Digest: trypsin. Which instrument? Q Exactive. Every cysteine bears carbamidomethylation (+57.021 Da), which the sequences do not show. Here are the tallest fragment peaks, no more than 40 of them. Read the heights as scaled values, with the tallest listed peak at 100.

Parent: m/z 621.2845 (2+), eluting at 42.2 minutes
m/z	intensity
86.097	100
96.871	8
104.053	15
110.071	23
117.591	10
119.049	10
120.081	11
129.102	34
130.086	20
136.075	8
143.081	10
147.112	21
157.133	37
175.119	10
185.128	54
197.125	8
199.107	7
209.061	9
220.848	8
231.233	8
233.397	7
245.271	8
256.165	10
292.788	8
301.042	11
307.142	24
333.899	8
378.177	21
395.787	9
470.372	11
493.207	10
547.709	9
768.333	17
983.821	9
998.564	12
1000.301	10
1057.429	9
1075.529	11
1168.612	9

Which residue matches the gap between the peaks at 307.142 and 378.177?
The residue mass of alanine (A) is 71.037, which matches the gap of 71.035.

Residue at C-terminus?
It is lysine (K).

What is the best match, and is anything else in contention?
{"IAASMGFADACK": "99%"}

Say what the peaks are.
86.097 immonium L/I, 104.053 immonium M, 120.081 immonium F, 129.102 y1-H2O, 130.086 y1-NH3, 143.081 internal AA, 147.112 y1, 157.133 a2, 185.128 b2, 256.165 b3, 307.142 y2, 378.177 y3, 493.207 y4, 768.333 y7, 1057.429 y10

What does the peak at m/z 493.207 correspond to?
m/z 493.207 represents y4, namely the last 4 residues (DACK), charge 1+.

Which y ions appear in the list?
y1, y2, y3, y4, y7 and y10.

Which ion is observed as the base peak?
Peak m/z 86.097 -> immonium L/I: the immonium ion of leucine or isoleucine.

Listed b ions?
b2 and b3.